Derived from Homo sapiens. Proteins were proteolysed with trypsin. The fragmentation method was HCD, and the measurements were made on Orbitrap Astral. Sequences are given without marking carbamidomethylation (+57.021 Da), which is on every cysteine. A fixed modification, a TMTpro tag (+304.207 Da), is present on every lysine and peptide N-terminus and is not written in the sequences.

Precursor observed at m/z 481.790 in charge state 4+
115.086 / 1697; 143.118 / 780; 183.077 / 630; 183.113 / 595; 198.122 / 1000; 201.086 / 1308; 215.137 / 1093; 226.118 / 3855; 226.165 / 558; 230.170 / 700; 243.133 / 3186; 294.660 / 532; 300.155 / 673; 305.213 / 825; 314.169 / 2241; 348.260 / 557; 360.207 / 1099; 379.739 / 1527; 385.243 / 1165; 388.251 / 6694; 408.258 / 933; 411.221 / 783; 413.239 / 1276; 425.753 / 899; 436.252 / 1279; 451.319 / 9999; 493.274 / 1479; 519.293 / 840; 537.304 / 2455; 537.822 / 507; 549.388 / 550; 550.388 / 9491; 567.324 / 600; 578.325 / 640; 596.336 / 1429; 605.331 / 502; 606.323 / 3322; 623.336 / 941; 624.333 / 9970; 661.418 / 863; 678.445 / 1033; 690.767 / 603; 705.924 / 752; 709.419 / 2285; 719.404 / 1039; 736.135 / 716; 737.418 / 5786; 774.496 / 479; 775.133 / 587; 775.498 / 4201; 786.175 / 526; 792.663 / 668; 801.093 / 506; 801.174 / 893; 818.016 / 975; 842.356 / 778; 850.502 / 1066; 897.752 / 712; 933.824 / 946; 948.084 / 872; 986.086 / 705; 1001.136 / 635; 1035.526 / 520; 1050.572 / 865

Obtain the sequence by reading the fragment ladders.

For precursor m/z 481.790 and charge 4+: neutral mass 1923.131 Da.

The y ions, taken from the C-terminus, build up from water plus a proton (19.018):
y1 451.319: +432.301 = K(+304.21)
y2 550.388: +99.069 = V
y3 678.445: +128.057 = Q
y4 775.498: +97.053 = P
From the final y ion to the whole peptide (MH+): 1148.64 = a stretch that the mass alone does not identify

b-ion ladder, read starting at the N-terminus, from a single proton (1.007):
b1 436.252: +435.245 = M with the terminal +304.21
b2 537.304: +101.052 = T
b3 624.333: +87.029 = S
b4 737.418: +113.085 = L/I
b5 850.502: +113.084 = L/I
b7 1050.572: +200.070 = a gap that may be A + E (this step gives no order)

Between the cleavages of b 1050.572 and y 775.498, by the precursor mass: 99.08 = V

Result: MTSLL<gap 200.070>VPQVK, incomplete where a mass is shown. Leu and Ile weigh the same, so both are written L.

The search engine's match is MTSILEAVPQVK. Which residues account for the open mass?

- EA: calculated 200.080, observed 200.070
Whole peptide: calculated 1923.136 Da, measured 1923.131.

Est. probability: 0.99
Identified fragments: 451.32 = y1, 226.17 = y1^2, 550.39 = y2, 678.45 = y3, 775.50 = y4, 388.25 = y4^2, 537.82 = y7^2, 436.25 = b1, 537.30 = b2, 624.33 = b3, 737.42 = b4, 850.50 = b5, 1050.57 = b7, 661.42 = y3-NH3, 379.74 = y4-NH3^2, 519.29 = b2-H2O, 606.32 = b3-H2O, 719.40 = b4-H2O, 408.26 = a1, 596.34 = a3, 709.42 = a4, 183.08 = internal EA-H2O, 198.12 = internal PQ-CO, 201.09 = internal EA, 215.14 = internal LE-CO, 226.12 = internal PQ, 243.13 = internal LE, 300.16 = internal EAV, 314.17 = internal LEA, 413.24 = internal LEAV, 305.21 = whole tag